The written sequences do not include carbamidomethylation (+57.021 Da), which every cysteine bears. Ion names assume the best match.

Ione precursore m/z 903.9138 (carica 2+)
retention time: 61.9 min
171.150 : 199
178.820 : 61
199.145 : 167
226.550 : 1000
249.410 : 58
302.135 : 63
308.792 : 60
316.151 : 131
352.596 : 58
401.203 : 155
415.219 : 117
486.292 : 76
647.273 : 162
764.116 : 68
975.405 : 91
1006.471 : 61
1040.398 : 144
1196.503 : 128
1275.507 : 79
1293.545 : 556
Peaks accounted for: 1040.398 y(8)+, 1196.503 y(10)+, 1293.545 y(11)+, 647.273 y(11)++, 199.145 b(2)+, 401.203 b(4)+, 171.150 a(2)+, 302.135 internal-VSD, 316.151 internal-SDL, 415.219 internal-VSDL
Leading candidate: VVSDLPGVGEEYQDHY (prob. 0.90)
Chemical formula: C80H115N19O29
Precursor error: +1.2 ppm
Intensity explained: 53%
Bond coverage: 5 of 15
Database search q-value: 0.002
Precursor neutral mass: 1805.813 Da
Specificity: one end was not made by the enzyme
Residues the ladder does not order: S3-D4, G7-V8, G9-Y16

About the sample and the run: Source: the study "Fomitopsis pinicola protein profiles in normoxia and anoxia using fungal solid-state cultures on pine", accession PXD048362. Organism: Fomitopsis pinicola. Protease for the digest: trypsin. Data were collected on Orbitrap Exploris 480.